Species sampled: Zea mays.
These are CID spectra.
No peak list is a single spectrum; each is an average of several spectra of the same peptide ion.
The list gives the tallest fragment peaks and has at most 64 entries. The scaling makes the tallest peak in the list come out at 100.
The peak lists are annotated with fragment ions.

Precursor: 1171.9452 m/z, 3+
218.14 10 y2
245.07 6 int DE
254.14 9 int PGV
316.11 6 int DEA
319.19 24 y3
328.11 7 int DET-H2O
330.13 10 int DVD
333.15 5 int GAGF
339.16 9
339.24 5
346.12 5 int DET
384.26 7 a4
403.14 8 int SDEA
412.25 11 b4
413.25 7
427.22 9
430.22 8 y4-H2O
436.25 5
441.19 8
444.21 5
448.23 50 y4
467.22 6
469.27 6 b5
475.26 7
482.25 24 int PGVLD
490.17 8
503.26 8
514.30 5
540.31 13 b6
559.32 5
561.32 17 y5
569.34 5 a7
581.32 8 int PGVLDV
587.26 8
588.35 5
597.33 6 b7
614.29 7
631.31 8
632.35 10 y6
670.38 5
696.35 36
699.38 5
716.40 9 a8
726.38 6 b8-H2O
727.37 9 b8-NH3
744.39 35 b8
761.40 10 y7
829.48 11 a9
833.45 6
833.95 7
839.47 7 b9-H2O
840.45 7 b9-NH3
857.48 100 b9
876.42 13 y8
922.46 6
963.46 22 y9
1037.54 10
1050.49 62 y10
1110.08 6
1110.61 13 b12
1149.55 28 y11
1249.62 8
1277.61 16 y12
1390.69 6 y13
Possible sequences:
* IQGIGAGFIPGVLDVDLLDETLQVSSDEAIETAK | 99%
Modified residues: none; Formula: C155H253N37O55; Calculated monoisotopic mass: 3512.8138 Da; Backbone bonds with an ion: 19 of 33; Protein: Cysteine synthase (P80608); Location: 226-259; Organism: Zea mays; Order not fixed by the main ion series: I1-I4, P10-V12, L13-T21, A33-K34